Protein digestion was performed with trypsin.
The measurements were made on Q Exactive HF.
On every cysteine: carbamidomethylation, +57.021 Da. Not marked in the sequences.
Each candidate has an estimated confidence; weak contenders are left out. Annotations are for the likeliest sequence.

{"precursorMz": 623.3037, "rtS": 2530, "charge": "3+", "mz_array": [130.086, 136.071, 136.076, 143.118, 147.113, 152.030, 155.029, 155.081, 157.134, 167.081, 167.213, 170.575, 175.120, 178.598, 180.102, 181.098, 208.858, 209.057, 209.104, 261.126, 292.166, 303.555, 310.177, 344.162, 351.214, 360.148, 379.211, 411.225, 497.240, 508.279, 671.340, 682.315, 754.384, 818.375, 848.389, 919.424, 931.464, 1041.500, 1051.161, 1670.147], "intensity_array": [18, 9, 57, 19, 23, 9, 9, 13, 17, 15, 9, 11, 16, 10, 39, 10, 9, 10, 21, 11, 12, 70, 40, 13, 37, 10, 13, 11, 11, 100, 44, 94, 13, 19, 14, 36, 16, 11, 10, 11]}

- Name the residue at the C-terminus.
  It is lysine (K).

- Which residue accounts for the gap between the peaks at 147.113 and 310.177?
  With a residue mass of 163.063, tyrosine (Y) matches the gap of 163.064.

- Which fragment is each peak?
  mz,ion
147.113,y1
310.177,y2
411.225,y3
508.279,y4
671.340,y5
818.375,y6
931.464,y7
379.211,b4
682.315,b7
130.086,y1-NH3
292.166,y2-H2O
848.389,b9-H2O
919.424,b10-H2O
143.118,a2
351.214,a4
209.104,internal AH
261.126,internal LM[Oxidation]
136.076,imm(Y)

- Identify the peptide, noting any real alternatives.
  * GLAHSTDPSALM[Oxidation]YPTYK [0.99]